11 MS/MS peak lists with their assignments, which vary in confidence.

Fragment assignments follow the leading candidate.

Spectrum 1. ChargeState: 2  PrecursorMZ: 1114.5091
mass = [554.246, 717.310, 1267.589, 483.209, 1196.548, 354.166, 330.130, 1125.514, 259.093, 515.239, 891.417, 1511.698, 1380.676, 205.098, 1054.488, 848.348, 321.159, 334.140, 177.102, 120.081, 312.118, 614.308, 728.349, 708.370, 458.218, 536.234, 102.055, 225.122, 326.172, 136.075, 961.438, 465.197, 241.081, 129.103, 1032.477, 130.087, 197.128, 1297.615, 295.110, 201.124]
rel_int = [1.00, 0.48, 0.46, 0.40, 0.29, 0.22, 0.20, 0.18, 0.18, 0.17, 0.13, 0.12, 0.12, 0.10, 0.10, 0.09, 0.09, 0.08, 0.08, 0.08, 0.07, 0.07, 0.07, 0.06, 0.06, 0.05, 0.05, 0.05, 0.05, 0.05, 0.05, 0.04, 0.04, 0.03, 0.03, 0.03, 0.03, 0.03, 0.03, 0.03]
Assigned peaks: 321.16 y2 +C[+71.0371]K, 458.22 y3 +H, 515.24 y4 +G, 614.31 y5 +V, 728.35 y6 +N, 891.42 y7 +Y, 1054.49 y8 +Y, 1125.51 y9 +A, 1196.55 y10 +A, 1267.59 y11 +A, 1380.68 y12 +I, 1511.70 y13 +M, 225.12 b2 +[-17.0265]-QL, 354.17 b3 +E, 483.21 b4 +E, 554.25 b5 +A, 717.31 b6 +Y, 848.35 b7 +M, 961.44 b8 +I, 1032.48 b9 +A, 129.10 y1-18, 130.09 y1-17, 465.20 b4-18, 536.23 b5-18, 197.13 a2, 326.17 a3, 241.08 EE-18 internal, 259.09 EE internal, 295.11 YM internal, 312.12 EEA-18 internal, 330.13 EEA internal, 102.06 Imm-E, 136.08 Imm-Y
Hits:
- [-17.0265]-QLEEAYMIAAAYYNVGHC[+71.0371]K 0.90
Organism: Bacillus subtilis

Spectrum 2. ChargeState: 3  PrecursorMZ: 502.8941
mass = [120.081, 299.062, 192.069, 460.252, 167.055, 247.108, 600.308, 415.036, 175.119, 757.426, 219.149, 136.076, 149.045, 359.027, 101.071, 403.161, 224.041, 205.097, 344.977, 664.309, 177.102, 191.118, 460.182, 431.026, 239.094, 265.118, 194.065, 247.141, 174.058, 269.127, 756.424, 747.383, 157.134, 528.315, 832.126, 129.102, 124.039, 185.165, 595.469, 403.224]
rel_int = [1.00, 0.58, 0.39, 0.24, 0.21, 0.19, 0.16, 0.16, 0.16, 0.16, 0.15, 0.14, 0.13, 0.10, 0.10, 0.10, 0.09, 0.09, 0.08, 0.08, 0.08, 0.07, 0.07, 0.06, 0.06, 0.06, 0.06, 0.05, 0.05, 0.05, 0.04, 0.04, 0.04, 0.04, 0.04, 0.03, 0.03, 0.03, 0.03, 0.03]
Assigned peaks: 175.12 y1 +R, 403.22 y3 +VE, 460.25 y4 +G, 664.31 y6 +GM[+15.9949], 600.31 y6-64, 747.38 y7-64, 403.16 b3-18, 460.18 b4-18, 265.12 a2, 101.07 Imm-Q, 120.08 Imm-F, 136.08 Imm-Y
Hits:
- EYQGFAFGM[+15.9949]GVER 0.90
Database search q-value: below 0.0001
Organism: Bacillus subtilis
Stretches of unproven order: E1-F7, G8-M9, V11-E12

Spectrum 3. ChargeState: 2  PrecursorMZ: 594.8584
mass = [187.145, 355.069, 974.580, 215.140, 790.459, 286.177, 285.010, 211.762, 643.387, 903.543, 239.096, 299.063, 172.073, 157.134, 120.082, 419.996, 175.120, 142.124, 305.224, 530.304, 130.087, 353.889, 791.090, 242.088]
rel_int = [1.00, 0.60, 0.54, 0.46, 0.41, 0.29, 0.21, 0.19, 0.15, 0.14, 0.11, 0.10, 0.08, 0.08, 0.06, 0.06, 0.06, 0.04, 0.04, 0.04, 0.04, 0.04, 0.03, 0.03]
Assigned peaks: 175.12 y1 +R, 530.30 y4 +NQI, 643.39 y5 +I, 790.46 y6 +F, 903.54 y7 +I, 974.58 y8 +A, 215.14 b2 +TI, 286.18 b3 +A, 187.15 a2, 120.08 Imm-F
Hits:
- TIAIFINQIR 0.99
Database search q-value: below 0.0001
Organism: Bacillus subtilis
Stretches of unproven order: T1-I2, N7-I9

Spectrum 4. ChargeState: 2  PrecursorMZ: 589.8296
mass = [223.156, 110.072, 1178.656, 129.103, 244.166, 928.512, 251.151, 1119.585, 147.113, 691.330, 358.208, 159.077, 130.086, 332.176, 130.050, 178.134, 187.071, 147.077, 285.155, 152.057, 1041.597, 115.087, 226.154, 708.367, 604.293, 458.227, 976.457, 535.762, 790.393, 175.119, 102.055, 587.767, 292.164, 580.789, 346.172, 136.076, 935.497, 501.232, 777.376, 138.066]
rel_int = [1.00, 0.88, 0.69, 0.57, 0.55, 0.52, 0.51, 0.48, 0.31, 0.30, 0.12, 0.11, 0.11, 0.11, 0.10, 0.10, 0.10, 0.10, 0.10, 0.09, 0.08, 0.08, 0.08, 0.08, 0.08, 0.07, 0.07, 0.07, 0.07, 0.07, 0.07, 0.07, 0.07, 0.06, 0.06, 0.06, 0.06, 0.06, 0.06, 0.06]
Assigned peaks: 147.11 y1 +K, 244.17 y2 +P, 358.21 y3 +N, 928.51 y8, 1041.60 y9 +I, 251.15 b2 +HI, 708.37 b6, 935.50 b8 +LN, 129.10 y1-18, 130.09 y1-17, 226.15 y2-18, 346.17 b6-17^2, 223.16 a2, 1178.66 prec, 458.23 TNIE internal, 102.06 Imm-E, 110.07 Imm-H
Hits:
- HITNIELNPK 0.99
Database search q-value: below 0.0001
Organism: Bacillus subtilis
Stretches of unproven order: T3-E6

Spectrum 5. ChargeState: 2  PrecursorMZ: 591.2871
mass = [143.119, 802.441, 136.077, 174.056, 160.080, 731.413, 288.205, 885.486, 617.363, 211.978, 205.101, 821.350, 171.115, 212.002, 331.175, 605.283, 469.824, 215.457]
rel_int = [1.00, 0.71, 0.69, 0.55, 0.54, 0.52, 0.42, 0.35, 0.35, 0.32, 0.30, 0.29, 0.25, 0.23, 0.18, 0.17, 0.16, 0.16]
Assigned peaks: 288.21 y2 +LR, 617.36 y5 +SLE, 731.41 y6 +N, 802.44 y7 +A, 205.10 a2
Hits:
- MTM[+15.9949]ANSLELR 0.55
- M[+15.9949]TMANSLELR 0.30
Same sequence; the site is what is uncertain.
Organism: Bacillus subtilis

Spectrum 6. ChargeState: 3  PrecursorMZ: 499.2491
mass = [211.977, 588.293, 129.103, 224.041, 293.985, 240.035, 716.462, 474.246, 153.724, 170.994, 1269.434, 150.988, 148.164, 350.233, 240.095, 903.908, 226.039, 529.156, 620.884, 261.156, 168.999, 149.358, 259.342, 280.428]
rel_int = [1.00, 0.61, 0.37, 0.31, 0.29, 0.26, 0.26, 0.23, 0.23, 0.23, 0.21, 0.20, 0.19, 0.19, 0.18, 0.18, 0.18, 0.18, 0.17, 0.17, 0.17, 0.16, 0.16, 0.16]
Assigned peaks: 261.16 y2 +NK, 474.25 b4, 588.29 b5 +N, 129.10 y1-18
Hits:
- RM[+15.9949]GLNAAEQFTNK 0.90
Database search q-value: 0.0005
Organism: Bacillus subtilis
Stretches of unproven order: R1-L4, A6-T11, N12-K13

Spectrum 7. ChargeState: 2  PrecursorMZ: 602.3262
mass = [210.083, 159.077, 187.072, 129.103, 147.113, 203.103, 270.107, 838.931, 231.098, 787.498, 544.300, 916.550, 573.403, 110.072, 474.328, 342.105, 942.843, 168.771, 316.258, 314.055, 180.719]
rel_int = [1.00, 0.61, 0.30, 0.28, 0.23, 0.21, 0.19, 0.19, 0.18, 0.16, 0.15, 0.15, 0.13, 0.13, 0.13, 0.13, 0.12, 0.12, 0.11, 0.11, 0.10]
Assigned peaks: 147.11 y1 +K, 474.33 y4 +TIL, 573.40 y5 +V, 787.50 y7 +DV, 916.55 y8 +E, 187.07 b2 +DA, 129.10 y1-18, 270.11 b3-18, 159.08 a2
Hits:
- DATEDVVTILK 0.99
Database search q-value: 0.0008
Organism: Bacillus subtilis
Stretches of unproven order: D1-A2, D5-V6, T8-L10

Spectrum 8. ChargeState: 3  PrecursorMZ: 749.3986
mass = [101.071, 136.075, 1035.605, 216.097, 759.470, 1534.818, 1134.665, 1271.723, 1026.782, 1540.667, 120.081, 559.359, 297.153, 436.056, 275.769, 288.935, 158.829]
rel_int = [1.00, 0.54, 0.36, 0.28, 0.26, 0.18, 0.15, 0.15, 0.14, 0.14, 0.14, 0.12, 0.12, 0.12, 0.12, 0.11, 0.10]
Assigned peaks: 559.36 y5, 759.47 y7 +SI, 1035.61 y9 +LY, 1271.72 y11 +HV, 297.15 b3-18, 101.07 Imm-Q, 136.08 Imm-Y
Hits:
- VSQPSPSYEHVLYSISLLAR 0.60

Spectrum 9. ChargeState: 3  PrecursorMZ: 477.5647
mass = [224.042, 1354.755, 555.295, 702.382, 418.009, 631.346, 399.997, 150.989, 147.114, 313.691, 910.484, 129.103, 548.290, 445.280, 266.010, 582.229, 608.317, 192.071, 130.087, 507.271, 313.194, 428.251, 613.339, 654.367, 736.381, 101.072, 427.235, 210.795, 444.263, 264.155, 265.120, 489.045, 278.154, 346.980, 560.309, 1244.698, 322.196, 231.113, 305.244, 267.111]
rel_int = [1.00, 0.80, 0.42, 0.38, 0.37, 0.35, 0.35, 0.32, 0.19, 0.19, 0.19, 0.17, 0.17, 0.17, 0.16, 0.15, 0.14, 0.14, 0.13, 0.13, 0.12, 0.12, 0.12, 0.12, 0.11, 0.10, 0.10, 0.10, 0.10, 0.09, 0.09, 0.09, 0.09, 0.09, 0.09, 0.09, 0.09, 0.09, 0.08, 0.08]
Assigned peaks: 322.20 y2 +FR, 507.27 y4 +NA, 608.32 y5 +T, 736.38 y7 +GA, 267.11 b2 +EH, 582.23 b6
Hits:
- EHGSGNLGATNAFR 0.90
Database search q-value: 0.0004
Organism: Bacillus subtilis
Stretches of unproven order: E1-H2, G3-N6, G8-A9, N11-A12, F13-R14

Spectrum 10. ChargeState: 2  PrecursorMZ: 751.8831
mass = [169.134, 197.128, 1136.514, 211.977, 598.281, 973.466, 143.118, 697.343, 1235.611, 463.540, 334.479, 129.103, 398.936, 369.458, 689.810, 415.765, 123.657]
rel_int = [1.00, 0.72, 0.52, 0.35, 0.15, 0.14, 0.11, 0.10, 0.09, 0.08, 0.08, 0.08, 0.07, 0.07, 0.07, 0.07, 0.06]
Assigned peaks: 598.28 y5, 697.34 y6 +V, 973.47 y8 +FE, 1136.51 y9 +Y, 1235.61 y10 +V, 129.10 y1-18, 143.12 a2
Hits:
- VAPVYFEVSSNYK 0.90
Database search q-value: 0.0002
Organism: Bacillus subtilis
Stretches of unproven order: V1-P3, F6-E7, S9-K13

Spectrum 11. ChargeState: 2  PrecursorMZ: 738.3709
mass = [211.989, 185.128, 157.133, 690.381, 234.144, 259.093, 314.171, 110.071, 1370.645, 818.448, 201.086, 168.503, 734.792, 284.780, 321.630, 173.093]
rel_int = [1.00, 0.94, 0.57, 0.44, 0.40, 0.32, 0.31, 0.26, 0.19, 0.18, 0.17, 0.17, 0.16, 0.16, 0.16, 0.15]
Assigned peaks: 234.14 y2 +SK, 690.38 y7, 818.45 y8 +Q, 185.13 b2 +LA, 314.17 b3 +E, 157.13 a2, 173.09 AE-28 internal, 201.09 AE internal, 259.09 EE internal
Hits:
- LAEESQQSAGQISK 0.90
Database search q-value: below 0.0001
Organism: Bacillus subtilis
Stretches of unproven order: L1-A2, E4-Q6, S8-I12, S13-K14

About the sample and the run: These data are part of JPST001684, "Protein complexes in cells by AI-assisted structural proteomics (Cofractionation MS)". Sample from Bacillus subtilis subsp. subtilis str. 168. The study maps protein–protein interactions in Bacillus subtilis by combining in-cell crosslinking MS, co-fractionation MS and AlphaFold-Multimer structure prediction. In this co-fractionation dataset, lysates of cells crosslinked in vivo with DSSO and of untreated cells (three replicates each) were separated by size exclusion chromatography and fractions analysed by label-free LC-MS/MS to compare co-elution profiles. The enzyme used for digestion was trypsin. Acquisition was done on Q Exactive.